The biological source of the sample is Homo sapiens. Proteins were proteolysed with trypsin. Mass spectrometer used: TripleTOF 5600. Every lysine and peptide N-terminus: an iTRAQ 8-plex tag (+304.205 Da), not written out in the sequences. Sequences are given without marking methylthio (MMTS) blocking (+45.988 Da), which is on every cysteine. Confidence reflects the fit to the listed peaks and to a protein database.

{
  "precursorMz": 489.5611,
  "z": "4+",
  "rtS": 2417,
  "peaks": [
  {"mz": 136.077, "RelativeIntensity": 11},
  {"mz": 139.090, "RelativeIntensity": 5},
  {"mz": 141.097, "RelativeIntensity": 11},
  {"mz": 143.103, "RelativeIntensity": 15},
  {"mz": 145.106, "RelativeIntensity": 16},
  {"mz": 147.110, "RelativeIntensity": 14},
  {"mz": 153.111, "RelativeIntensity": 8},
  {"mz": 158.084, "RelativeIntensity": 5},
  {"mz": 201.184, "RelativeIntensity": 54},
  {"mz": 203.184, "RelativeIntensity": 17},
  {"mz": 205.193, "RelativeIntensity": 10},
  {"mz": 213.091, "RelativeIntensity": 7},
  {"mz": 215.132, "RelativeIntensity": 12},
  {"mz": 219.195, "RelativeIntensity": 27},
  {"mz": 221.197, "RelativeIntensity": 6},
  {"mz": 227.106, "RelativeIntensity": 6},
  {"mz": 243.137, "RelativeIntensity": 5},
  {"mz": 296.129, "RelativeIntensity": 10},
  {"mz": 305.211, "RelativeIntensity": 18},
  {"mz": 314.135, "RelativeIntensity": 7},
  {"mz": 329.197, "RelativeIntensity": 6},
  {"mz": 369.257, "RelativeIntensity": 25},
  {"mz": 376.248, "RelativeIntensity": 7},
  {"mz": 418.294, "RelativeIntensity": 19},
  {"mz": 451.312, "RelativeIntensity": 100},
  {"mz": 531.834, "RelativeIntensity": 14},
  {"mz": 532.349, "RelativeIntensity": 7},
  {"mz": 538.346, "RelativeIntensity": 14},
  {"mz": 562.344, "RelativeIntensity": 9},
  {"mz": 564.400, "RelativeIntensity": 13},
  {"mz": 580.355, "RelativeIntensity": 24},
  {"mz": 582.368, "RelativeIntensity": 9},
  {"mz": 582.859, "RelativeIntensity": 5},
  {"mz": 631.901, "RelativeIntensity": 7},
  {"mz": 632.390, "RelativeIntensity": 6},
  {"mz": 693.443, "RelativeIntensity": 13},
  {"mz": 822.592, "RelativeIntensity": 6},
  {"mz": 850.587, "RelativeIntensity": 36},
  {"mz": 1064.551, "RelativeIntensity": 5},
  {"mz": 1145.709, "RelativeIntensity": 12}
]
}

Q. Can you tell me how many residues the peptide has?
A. Number of residues: 9.

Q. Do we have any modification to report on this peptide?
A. No, there is none to report.

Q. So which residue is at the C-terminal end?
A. That is lysine (K).

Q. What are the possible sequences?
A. KIPDTVLEK (confidence 99%)

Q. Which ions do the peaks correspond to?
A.
305.21 tag ion
369.26 b1++
451.31 y1
531.83 b4++
562.34 y2-H2O
580.36 y2
582.37 b5++
631.90 b6++
693.44 y3
822.59 a2
850.59 b2
1145.71 b5-H2O